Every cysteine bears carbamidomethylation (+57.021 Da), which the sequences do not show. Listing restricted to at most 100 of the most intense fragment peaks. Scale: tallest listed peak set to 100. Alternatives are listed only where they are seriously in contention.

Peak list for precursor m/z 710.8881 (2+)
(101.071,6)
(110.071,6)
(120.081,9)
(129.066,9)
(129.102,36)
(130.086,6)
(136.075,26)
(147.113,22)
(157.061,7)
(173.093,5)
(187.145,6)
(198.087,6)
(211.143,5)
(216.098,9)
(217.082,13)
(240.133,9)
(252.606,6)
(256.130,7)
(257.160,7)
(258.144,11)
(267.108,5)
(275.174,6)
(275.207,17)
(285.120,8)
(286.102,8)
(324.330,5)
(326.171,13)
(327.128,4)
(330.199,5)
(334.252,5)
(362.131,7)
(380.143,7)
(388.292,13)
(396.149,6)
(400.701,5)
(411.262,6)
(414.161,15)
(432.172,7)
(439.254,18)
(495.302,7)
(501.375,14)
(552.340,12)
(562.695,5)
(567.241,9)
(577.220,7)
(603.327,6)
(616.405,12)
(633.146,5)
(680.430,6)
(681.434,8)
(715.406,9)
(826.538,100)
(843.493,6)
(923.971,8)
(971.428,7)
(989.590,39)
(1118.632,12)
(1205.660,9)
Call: AGSSEYPIDILKK
P(correct): 99%
Elemental formula: C64H105N15O21
Calculated mass: 1419.7609 Da
Bonds covered: 10 of 12
Protein: Oligopeptidase F (BATR1942_03410, A0ABM5LV82)
Position in protein: 623-635
Taxon: Bacillus atrophaeus
Measured neutral mass: 1419.762 Da
Peak assignments:
826.538 → y7+
989.590 → y8+
129.102 → y1-H2O+
136.075 → immonium Y
147.113 → y1+
439.254 → internal PIDI
275.207 → y2+
414.161 → b5-H2O+
501.375 → y4+
388.292 → y3+
326.171 → internal PID
217.082 → internal SE
616.405 → y5+
552.340 → internal PIDIL
1118.632 → y9+
216.098 → b3+
1205.660 → y10+
129.066 → b2+
285.120 → b4-H2O+
432.172 → b5+
380.143 → internal SEY
577.220 → b6-H2O+
495.302 → y8++
362.131 → internal SEY-H2O
101.071 → a2+
198.087 → b3-H2O+
680.430 → internal PIDILK
130.086 → y1-NH3+
211.143 → internal PI

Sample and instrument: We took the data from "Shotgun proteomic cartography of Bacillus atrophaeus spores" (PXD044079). The sample is from Bacillus atrophaeus ATCC 9372. Recorded for this sample: strain: ATCC 9372; material: spores; extract: SDS-PAGE single band, trypsin digest. Enzymatic digestion was performed using trypsin. Measured on Q Exactive HF.